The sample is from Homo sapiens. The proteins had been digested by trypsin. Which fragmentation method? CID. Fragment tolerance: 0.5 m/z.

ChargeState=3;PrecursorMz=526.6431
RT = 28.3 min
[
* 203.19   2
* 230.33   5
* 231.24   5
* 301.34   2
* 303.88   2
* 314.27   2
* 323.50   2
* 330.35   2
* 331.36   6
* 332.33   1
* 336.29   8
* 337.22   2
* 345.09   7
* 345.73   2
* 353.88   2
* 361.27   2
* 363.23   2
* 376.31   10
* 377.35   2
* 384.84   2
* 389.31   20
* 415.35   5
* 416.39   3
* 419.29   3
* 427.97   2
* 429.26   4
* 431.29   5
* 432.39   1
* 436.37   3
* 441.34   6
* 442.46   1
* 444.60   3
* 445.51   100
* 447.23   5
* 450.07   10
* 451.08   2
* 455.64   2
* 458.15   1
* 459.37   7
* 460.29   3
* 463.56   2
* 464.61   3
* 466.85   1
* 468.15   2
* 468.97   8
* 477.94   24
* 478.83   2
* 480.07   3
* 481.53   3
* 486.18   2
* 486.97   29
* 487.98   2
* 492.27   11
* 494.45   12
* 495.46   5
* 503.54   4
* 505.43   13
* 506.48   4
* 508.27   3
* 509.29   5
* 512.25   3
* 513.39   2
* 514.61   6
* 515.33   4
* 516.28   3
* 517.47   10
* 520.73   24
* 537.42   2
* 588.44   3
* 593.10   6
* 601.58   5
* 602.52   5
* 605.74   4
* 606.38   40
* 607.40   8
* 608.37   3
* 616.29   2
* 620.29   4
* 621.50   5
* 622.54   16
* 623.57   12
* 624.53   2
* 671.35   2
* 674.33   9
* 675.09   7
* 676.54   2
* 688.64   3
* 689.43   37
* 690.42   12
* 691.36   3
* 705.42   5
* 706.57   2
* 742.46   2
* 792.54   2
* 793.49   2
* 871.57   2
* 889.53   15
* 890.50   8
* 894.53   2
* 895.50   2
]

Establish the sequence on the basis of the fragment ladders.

The precursor's neutral mass is 1576.907 Da, given m/z 526.6431 and charge 3+.

y series | from C-terminus | start H2O + H+ (19.018):
y1 376.31: +357.29 = K(+229.16)
y2 505.43: +129.12 = E
y3 606.38: +100.95 = T
y4 705.42: +99.04 = V
y5 792.54: +87.12 = S
y6 889.53: +96.99 = P
From the last y ion up to MH+: 688.38 = an open gap

From these steps alone: <gap 688.38>PSVTEK[TMT6plex].

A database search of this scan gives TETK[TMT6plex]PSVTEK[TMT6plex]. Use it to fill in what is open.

688.38 = TETK[TMT6plex] (calculated 688.396)
Whole peptide: calculated 1576.908 Da, measured 1576.907.

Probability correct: 99%
Assigned peaks:
y1	376.31
y1 13C	377.35
y6^2+	445.51
y8^3+	450.07
b7-18^2+	477.94
b7^2+	486.97
y2	505.43
y2 13C	506.48
parent-18^3+	520.73
y3	606.38
y3 13C	607.40
y8^2+	674.33
b4	689.43
b4 13C	690.42
y4	705.42
y4 13C	706.57
y5	792.54
y5 13C	793.49
y6	889.53
y6 13C	890.50